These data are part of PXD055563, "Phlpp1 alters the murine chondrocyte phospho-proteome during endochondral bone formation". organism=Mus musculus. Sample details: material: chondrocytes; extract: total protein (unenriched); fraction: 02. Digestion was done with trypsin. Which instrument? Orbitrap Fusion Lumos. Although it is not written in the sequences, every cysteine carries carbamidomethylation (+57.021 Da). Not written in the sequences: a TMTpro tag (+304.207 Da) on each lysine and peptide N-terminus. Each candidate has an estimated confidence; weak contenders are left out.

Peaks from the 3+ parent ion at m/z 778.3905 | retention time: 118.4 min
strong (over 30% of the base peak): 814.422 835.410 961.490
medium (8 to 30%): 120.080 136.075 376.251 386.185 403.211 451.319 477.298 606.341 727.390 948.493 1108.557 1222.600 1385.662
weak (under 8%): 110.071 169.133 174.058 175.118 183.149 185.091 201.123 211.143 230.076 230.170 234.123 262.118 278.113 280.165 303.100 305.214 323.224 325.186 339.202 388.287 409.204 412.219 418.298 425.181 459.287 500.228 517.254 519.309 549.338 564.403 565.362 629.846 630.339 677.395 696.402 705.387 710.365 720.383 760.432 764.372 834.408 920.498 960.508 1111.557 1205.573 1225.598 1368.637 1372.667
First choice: ATENDIYNFFSPLNPMR
Posterior probability: 0.99
PTMs: only the fixed ones
Formula: C99[13C]7H158N24[15N]2O31S
Calculated monoisotopic mass: 2332.1483 Da
Mass error: +0.6 ppm
Intensity explained: 83%
Bond coverage: 15 of 16
From protein: Heterogeneous nuclear ribonucleoprotein H2 (Hnrnph2, P70333)
Protein positions: 300-316
Observed mass: 2332.150 Da
Order taken from the database: P15-M16
Peak annotations:
120.080	imm(F)
136.075	imm(Y)
175.118	y1
183.149	int. PL-CO
185.091	int. SP
211.143	int. PL
230.076	int. ND
234.123	int. NF-CO
262.118	int. NF
278.113	int. YN
305.214	cleaved tag
325.186	int. PLN
376.251	b1
386.185	y3-NH3
403.211	y3
412.219	int. SPLN
425.181	int. YNF
459.287	b2-H2O
477.298	b2
500.228	y4-NH3
517.254	y4
606.341	b3
630.339	y5
710.365	y6-NH3
720.383	b4
727.390	y6
814.422	y7
835.410	b5
920.498	a6
948.493	b6
961.490	y8
1108.557	y9
1111.557	b7
1205.573	y10-NH3
1222.600	y10
1225.598	b8
1368.637	y11-NH3
1372.667	b9
1385.662	y11